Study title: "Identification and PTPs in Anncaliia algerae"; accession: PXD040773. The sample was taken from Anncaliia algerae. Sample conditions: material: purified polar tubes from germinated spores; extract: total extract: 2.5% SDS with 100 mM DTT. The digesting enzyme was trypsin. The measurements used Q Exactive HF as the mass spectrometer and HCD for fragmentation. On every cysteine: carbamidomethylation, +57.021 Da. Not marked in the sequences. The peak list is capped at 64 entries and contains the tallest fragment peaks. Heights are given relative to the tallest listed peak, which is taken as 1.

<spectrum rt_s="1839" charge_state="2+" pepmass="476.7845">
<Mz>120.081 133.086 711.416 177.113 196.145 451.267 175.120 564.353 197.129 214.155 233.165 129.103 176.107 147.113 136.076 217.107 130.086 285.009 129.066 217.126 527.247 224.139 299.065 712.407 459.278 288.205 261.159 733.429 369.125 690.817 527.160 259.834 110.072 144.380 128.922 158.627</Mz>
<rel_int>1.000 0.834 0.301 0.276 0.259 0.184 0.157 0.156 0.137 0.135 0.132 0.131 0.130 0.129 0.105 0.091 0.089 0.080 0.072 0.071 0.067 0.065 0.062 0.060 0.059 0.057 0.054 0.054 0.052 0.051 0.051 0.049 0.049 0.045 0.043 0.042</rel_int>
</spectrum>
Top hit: QIFLYLR (prob. 99%)
Formula: C47H73N11O10
Monoisotopic mass: 951.5542 Da
Intensity explained: 44%
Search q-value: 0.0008
Protein match: Signal peptidase complex subunit 3 (H312_00151, A0A059F5D6)
Location: 70-76
Taxon: Anncaliia algerae
Measured neutral mass: 951.554 Da
Order not shown by the fragments: Q1-I2
Assignments: 120.081 -> imm. F; 136.076 -> imm. Y; 175.120 -> y1; 214.155 -> a2; 224.139 -> b2-H2O; 233.165 -> internal IF-CO; 261.159 -> internal IF; 288.205 -> y2; 451.267 -> y3; 564.353 -> y4; 711.416 -> y5